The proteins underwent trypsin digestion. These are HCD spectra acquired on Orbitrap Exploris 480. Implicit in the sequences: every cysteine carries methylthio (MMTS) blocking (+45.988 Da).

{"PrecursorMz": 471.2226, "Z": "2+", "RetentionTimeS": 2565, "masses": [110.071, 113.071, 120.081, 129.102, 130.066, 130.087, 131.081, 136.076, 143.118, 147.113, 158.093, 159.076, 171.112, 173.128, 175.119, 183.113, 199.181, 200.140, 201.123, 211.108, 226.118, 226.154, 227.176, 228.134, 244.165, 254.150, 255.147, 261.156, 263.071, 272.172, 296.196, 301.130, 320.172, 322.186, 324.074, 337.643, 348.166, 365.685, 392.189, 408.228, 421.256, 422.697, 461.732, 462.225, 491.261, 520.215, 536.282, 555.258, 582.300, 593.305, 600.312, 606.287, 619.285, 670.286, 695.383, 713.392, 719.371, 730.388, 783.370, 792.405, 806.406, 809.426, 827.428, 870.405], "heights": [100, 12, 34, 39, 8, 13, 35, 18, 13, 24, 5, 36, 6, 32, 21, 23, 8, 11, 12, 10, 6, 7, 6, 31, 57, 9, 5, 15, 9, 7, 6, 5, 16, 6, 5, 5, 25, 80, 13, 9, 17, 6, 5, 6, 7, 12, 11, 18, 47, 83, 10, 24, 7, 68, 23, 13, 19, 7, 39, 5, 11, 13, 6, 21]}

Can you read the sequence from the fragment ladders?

With a charge of 2+, the precursor at m/z 471.2226 amounts to 940.431 Da as a neutral molecule.

y series (read from the C-terminus; start 19.018, water plus a proton):
y1 147.113: +128.095 = K
y2 261.156: +114.043 = N
y3 408.228: +147.072 = F
y4 555.258: +147.030 = M(+15.99)
y5 670.286: +115.028 = D
y6 783.370: +113.084 = L/I
y7 870.405: +87.035 = S
Whole peptide (MH+) minus the last y ion: 71.03 = A

ASLDM(ox)FNK matches; calculated mass 940.432 Da. Caveat: nothing in these steps tells L from I.

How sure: confident, 99%
Identified fragments: 120.081 is imm. F; 129.102 is y1-H2O; 130.087 is y1-NH3; 131.081 is a2; 147.113 is y1; 159.076 is b2; 244.165 is a3; 254.150 is b3-H2O; 261.156 is y2; 392.189 is y6 2+; 408.228 is y3; 491.261 is y4-CH4SO; 555.258 is y4; 606.287 is y5-CH4SO; 670.286 is y5; 719.371 is y6-CH4SO; 783.370 is y6; 806.406 is y7-CH4SO; 870.405 is y7